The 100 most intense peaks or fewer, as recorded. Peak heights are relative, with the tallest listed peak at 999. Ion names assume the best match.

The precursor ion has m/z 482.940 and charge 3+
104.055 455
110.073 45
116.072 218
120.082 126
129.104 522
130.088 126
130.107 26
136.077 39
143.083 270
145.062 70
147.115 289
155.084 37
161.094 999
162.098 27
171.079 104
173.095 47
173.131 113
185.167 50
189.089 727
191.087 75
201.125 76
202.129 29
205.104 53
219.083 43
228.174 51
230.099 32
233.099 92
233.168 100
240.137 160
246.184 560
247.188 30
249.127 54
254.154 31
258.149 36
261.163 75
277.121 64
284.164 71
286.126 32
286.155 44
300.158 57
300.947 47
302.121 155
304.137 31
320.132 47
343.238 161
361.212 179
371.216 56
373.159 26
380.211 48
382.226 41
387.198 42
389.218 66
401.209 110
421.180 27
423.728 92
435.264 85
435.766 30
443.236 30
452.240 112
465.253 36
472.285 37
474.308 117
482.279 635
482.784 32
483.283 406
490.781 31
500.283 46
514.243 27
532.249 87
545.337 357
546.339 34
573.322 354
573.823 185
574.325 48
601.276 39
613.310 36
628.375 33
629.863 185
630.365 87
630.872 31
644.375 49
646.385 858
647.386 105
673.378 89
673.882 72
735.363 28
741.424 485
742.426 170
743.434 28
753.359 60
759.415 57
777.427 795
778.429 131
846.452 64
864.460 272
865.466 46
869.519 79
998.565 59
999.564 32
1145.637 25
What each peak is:
120.08  imm. F
129.10  y(1)-H2O+
130.09  y(1)-NH3+
130.11  y(1)-H2O+ M+1
147.12  y(1)+
161.09  a(2)+
162.10  a(2)+ M+1
171.08  b(2)-H2O+
189.09  b(2)+
228.17  y(2)-H2O+
246.18  y(2)+
247.19  y(2)+ M+1
284.16  b(3)-H2O+
343.24  y(3)+
371.22  y(7)++
435.26  y(8)++
435.77  y(8)++ M+1
472.29  y(4)+
490.78  y(9)-H2O++
629.86  y(11)++
630.37  y(11)++ M+1
630.87  y(11)++ M+2
644.38  y(6)+
673.38  y(12)++
673.88  y(12)++ M+1
741.42  y(7)+
742.43  y(7)+ M+1
743.43  y(7)+ M+2
869.52  y(8)+
998.57  y(9)+
999.56  y(9)+ M+1
1145.64  y(10)+
Putative peptide: TSIFEKPATEPVK (prob. 99%)
Modifications: none; Molecular formula: C66H107N15O21; Intensity explained: 40%; Backbone bonds with an ion: 11 of 12; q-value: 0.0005; Precursor neutral mass: 1445.798 Da; Specificity: one end was not made by the enzyme; Residues the ladder does not order: A8-T9

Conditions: Conditions of this sample: material: bacterial cells; medium: meat simulation medium; time: exponential growth phase. The proteins underwent trypsin digestion. Spectra from Q Exactive HF-X, fragmentation method HCD.